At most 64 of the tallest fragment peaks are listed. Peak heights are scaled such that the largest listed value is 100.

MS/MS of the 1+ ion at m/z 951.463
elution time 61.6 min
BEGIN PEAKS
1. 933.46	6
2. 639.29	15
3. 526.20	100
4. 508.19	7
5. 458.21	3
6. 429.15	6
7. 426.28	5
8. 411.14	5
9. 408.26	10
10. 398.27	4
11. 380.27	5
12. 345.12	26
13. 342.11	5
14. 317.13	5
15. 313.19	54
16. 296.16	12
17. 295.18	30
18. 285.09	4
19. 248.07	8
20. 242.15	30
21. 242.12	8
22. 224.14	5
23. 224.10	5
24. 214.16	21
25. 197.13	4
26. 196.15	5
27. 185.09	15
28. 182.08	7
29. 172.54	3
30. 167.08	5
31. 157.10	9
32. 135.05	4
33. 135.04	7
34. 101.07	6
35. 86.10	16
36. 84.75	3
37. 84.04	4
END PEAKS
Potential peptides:
#1 QIALPSGCY | almost certain, 99%
Monoisotopic mass: 950.4532 Da
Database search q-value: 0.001
Neutral mass: 950.456 Da
Residues the ladder does not order: Q1-I2
Interpreted peaks: [(182.08, "y1 +Y"), (285.09, "y2 +C"), (342.11, "y3 +G"), (429.15, "y4 +S"), (526.20, "y5 +P"), (639.29, "y6 +L"), (242.15, "b2 +QI"), (313.19, "b3 +A"), (426.28, "b4 +L"), (411.14, "y4-18"), (508.19, "y5-18"), (408.26, "b4-18"), (101.07, "a1"), (214.16, "a2"), (933.46, "precursor-18"), (157.10, "PS-28 internal"), (167.08, "PS-18 internal"), (185.09, "PS internal"), (224.10, "PSG-18 internal"), (242.12, "PSG internal"), (248.07, "SGC internal"), (345.12, "PSGC internal"), (84.04, "imm. Q-17"), (86.10, "imm. L/I")]

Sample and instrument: Sample: Homo sapiens. The sample: strain: 721.221 B-lymphoblastoid cell line (monoallelic HLA); material: cells; genotype: HLA-B*15:02; treatment: no drug; extract: HLA class I-bound peptides (W6/32 immunoprecipitation, acid elution). The experiment did not involve protease digestion of the sample. Instrument: Orbitrap Fusion (fragmentation by HCD).